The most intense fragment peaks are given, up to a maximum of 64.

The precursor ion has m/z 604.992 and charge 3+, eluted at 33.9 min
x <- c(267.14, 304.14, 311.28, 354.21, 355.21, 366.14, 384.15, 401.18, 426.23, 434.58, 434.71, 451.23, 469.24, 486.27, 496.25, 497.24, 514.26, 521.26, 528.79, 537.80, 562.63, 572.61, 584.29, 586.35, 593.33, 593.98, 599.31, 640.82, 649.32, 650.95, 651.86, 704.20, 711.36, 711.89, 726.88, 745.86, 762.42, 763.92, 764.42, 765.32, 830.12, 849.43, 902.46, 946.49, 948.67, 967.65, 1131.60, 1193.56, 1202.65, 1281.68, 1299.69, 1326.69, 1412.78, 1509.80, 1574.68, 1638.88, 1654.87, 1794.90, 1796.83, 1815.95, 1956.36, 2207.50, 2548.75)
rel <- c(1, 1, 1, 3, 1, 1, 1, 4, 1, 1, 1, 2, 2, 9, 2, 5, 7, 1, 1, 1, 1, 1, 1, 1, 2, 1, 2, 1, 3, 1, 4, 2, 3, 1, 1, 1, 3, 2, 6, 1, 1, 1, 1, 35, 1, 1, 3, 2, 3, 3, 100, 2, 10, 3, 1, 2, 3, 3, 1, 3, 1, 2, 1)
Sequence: GTQNIPAGKPSLQTSSAR [very strong]
Modifications: none; Monoisotopic mass: 1811.9490 Da; Explained intensity: 72%; Bonds covered: 12 of 17; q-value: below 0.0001; Source protein: Transcriptional repressor p66-alpha (GATAD2A, Q86YP4); Position in protein: 196-213; Measured neutral mass: 1811.954 Da
Fragment assignments: int. PAGK 354.21; b4-NH3+ 384.15; b4+ 401.18; b5-H2O+ 496.25; b5-NH3+ 497.24; b5+ 514.26; y5+ 521.26; y10-H2O++ 528.79; y10++ 537.80; parent-NH3+++ 599.31; y6+ 649.32; y7+ 762.42; y15++ 763.92; y8+ 849.43; y9+ 946.49; y11+ 1131.60; y12+ 1202.65; y13-H2O+ 1281.68; y13+ 1299.69; y14+ 1412.78; y15-NH3+ 1509.80; y16+ 1654.87

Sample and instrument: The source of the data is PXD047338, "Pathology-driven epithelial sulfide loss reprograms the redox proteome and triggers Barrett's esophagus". The sample analysed here came from Homo sapiens. Sample details: material: esophageal biopsy. Digestion protease: trypsin. Measured on timsTOF Pro 2.